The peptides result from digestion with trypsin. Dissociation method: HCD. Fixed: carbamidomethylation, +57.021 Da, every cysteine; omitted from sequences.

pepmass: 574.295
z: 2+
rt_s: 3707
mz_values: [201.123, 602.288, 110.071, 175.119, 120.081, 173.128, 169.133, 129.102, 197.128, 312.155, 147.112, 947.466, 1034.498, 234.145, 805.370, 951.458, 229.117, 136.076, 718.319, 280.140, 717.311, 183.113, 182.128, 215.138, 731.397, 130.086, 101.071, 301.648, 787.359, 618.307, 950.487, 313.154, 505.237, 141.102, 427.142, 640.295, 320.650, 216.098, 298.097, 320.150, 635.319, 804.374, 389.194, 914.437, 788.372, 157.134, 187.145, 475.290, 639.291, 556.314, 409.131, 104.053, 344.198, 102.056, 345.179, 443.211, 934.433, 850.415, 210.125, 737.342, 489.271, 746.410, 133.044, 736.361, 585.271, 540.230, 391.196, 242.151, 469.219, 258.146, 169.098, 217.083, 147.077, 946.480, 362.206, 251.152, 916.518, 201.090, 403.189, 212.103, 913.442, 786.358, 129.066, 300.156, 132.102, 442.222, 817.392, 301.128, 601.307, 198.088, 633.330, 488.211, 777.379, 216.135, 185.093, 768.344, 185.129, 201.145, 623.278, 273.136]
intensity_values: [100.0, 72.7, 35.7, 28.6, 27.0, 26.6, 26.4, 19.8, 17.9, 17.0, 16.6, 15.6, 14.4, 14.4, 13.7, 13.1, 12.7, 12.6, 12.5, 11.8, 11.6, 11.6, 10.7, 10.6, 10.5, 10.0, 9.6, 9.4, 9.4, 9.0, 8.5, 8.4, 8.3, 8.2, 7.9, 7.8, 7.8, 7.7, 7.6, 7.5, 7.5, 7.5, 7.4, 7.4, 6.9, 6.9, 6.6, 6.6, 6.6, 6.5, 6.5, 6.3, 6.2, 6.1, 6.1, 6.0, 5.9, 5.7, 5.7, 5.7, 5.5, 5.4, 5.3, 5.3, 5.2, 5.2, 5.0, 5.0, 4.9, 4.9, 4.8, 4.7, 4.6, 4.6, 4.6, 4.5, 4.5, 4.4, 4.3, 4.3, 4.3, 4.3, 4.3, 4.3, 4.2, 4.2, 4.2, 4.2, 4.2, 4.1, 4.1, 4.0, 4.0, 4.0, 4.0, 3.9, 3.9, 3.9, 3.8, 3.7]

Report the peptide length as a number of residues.
Length: 10 residues.

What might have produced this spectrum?
1. LSSEIENLDK (99%)

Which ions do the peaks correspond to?
102.056 (immonium E); 129.102 (y1-H2O); 130.086 (y1-NH3); 147.112 (y1); 173.128 (a2); 183.113 (b2-H2O); 201.123 (b2); 489.271 (y4); 618.307 (y5); 731.397 (y6); 947.466 (y8); 1034.498 (y9)